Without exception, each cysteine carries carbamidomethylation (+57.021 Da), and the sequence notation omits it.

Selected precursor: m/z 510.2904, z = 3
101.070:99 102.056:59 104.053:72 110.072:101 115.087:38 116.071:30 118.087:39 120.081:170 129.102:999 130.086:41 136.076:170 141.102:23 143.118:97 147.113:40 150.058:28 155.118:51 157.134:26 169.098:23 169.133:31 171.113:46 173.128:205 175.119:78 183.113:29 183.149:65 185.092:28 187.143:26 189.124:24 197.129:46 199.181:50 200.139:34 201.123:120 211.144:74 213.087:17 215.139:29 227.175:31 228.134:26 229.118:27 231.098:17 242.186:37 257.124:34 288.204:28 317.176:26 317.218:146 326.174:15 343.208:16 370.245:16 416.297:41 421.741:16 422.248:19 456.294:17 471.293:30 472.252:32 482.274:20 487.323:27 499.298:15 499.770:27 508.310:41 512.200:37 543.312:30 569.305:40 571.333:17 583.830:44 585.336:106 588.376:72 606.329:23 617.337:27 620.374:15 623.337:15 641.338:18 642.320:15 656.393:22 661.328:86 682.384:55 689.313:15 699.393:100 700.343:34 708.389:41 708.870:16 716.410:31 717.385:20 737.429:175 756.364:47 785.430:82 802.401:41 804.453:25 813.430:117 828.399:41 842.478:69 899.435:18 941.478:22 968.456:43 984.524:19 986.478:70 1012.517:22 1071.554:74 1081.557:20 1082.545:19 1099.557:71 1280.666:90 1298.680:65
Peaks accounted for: 118.087 (y1), 189.124 (y2), 317.218 (y3), 487.323 (y5), 588.376 (y6), 708.389 (y13++), 201.123 (b2), 456.294 (b4), 585.336 (b5), 682.384 (b6), 813.430 (b7), 941.478 (b8), 1099.557 (b10), 171.113 (y2-H2O), 606.329 (y11-H2O++), 183.113 (b2-H2O), 1081.557 (b10-H2O), 173.128 (a2), 785.430 (a7), 343.208 (int. SVR), 370.245 (int. GIKA), 472.252 (int. SVRE), 482.274 (int. VREP), 101.070 (imm(Q)), 102.056 (imm(E)), 104.053 (imm(M))
Peptide: ISVREPMQTGIKAV
Probability: 99%
Calculated mass: 1527.8443 Da
Error: +3.3 ppm
Explained intensity: 28%
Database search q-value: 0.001
Protein match: ATP synthase F(1) complex subunit alpha, mitochondrial (Atp5f1a, Q03265)
Residues: 183-196
Protein's organism: Mus musculus
Neutral mass: 1527.849 Da

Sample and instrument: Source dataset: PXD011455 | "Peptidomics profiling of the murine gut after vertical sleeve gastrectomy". Species: Mus musculus. Recorded for this sample: extract: 80% acetonitrile supernatant, HLB solid phase extraction, reduced and alkylated peptides. The spectra come from peptides that were not subjected to protease digestion. Recorded on Q Exactive.